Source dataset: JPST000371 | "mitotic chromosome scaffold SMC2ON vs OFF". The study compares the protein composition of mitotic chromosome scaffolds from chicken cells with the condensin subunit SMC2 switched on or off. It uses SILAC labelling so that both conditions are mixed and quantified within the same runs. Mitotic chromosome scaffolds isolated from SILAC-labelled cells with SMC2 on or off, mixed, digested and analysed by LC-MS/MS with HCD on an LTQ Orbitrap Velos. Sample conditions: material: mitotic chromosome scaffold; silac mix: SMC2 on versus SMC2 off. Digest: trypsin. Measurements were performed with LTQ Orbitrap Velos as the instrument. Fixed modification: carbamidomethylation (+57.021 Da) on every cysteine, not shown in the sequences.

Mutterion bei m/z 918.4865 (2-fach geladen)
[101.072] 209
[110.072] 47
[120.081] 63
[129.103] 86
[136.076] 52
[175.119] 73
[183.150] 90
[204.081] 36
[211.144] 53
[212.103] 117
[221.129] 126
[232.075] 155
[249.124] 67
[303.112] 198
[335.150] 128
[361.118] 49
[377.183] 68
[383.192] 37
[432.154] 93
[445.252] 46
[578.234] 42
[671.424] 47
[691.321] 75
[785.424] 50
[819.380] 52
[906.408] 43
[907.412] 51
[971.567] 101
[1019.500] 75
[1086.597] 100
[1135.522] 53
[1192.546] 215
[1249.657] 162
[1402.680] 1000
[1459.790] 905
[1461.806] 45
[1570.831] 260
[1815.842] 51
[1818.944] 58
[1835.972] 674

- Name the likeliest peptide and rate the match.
  TFQPIYDGKDLIAQAR (secure)

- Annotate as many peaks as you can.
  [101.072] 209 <immonium Q>
[110.072] 47 <?>
[120.081] 63 <immonium F>
[129.103] 86 <?>
[136.076] 52 <immonium Y>
[175.119] 73 <y1>
[183.150] 90 <?>
[204.081] 36 <?>
[211.144] 53 <?>
[212.103] 117 <?>
[221.129] 126 <a2>
[232.075] 155 <?>
[249.124] 67 <b2>
[303.112] 198 <?>
[335.150] 128 <?>
[361.118] 49 <?>
[377.183] 68 <b3>
[383.192] 37 <?>
[432.154] 93 <?>
[445.252] 46 <y4>
[578.234] 42 <?>
[671.424] 47 <y6>
[691.321] 75 <?>
[785.424] 50 <y14-H2O(2+)>
[819.380] 52 <?>
[906.408] 43 <?>
[907.412] 51 <?>
[971.567] 101 <y9>
[1019.500] 75 <?>
[1086.597] 100 <y10>
[1135.522] 53 <?>
[1192.546] 215 <?>
[1249.657] 162 <y11>
[1402.680] 1000 <?>
[1459.790] 905 <y13>
[1461.806] 45 <?>
[1570.831] 260 <y14-NH3>
[1815.842] 51 <?>
[1818.944] 58 <?>
[1835.972] 674 <precursor>

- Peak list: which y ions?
  y1, y4, y6, y9, y10, y11 and y13.